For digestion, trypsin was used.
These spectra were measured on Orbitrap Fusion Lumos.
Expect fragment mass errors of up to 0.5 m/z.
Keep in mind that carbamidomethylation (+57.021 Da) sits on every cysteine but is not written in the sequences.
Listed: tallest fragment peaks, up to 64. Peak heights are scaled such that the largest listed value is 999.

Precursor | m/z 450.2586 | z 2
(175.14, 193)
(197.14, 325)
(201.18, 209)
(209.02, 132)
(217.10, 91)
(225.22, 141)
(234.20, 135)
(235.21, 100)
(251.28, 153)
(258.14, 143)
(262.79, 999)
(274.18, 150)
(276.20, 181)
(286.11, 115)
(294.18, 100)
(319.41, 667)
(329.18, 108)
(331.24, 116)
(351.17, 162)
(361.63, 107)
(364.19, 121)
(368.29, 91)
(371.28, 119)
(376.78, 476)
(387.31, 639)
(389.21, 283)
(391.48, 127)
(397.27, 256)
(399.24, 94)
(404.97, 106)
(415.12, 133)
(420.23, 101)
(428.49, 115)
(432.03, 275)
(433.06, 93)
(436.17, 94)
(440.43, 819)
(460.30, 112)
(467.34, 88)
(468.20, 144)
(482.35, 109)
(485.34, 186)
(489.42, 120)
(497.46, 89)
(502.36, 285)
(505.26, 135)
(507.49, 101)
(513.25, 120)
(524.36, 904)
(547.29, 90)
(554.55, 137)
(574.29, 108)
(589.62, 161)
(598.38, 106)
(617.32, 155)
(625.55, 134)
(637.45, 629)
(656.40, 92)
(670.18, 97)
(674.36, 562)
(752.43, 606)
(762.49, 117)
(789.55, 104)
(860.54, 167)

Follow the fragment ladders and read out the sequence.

The precursor's neutral mass is 898.503 Da, given m/z 450.2586 and charge 2+.

y-ion ladder, read starting at the C-terminus, from H2O plus a proton (19.018):
y1 175.14: +156.12 = R
y2 274.18: +99.04 = V
y3 387.31: +113.13 = L/I
y4 524.36: +137.05 = H
y5 637.45: +113.09 = L/I
y6 752.43: +114.98 = D
Final y -> MH+: 147.08 = F

We match the spectrum to FDLHIVR, calculated mass 898.502 Da. Caveat: nothing in these steps tells L from I.

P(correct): 99%
Ion assignments: 175.14 [y1+]; 262.79 [y4++]; 274.18 [y2+]; 319.41 [y5++]; 376.78 [y6++]; 387.31 [y3+]; 513.25 [b4+]; 524.36 [y4+]; 637.45 [y5+]; 752.43 [y6+]